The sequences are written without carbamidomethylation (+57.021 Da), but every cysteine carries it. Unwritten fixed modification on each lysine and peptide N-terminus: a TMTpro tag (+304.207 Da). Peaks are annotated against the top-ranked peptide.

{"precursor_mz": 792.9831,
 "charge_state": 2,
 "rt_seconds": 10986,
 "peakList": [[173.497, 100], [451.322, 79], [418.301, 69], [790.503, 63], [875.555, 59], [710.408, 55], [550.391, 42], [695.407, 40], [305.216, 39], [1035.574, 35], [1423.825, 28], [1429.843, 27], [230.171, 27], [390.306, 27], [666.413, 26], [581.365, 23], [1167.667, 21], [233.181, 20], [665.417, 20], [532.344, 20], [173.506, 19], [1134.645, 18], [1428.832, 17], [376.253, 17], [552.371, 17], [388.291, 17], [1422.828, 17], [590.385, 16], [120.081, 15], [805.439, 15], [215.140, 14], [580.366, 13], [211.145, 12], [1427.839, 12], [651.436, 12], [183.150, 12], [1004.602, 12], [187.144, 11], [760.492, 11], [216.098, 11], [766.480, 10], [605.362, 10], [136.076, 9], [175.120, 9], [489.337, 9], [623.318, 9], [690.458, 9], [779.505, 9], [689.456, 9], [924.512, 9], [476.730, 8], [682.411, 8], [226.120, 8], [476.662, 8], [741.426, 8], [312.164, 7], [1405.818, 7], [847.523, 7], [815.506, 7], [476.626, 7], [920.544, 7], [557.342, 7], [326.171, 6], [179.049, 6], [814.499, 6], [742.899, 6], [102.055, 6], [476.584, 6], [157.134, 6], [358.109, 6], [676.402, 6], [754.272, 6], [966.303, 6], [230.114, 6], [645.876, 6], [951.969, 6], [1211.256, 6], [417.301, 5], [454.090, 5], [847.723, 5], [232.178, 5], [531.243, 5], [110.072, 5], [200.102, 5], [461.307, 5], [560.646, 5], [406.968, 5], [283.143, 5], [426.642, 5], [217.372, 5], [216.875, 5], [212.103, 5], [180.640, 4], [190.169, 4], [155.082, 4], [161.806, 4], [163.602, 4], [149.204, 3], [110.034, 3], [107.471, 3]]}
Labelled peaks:
451.322 y1
550.391 y2
665.417 y3
875.555 y5
1004.602 y6
1167.667 y7
418.301 b1
581.365 b2
710.408 b3
920.544 b5
1035.574 b6
1134.645 b7
760.492 y4-H2O
390.306 a1
682.411 a3
326.171 internal PLD
102.055 immonium E
136.076 immonium Y
305.216 intact tag
Matches:
1) IYEPLDVK [very strong, 99%]
PTMs: only the fixed ones
Formula: C62[13C]14H123N11[15N]4O20
Precursor error: +6.1 ppm
Matched intensity: 37%
Bonds covered: 6 of 7
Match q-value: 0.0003
Neutral mass: 1583.952 Da
Order not fixed by the main ion series: P4-L5
Apparently also in the isolation window: AITVASQTNCPLYVTK/3 at m/z 792.11, with b2 489.337, y2 552.371, b3 590.385, y3 651.436, b4 689.456, y4 814.499, b6 847.523

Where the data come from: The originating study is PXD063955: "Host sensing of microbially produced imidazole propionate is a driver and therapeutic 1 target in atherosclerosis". This one is from Mus musculus. The protein sample was treated with trypsin for digestion. Fragmentation: HCD; instrument: Orbitrap Fusion.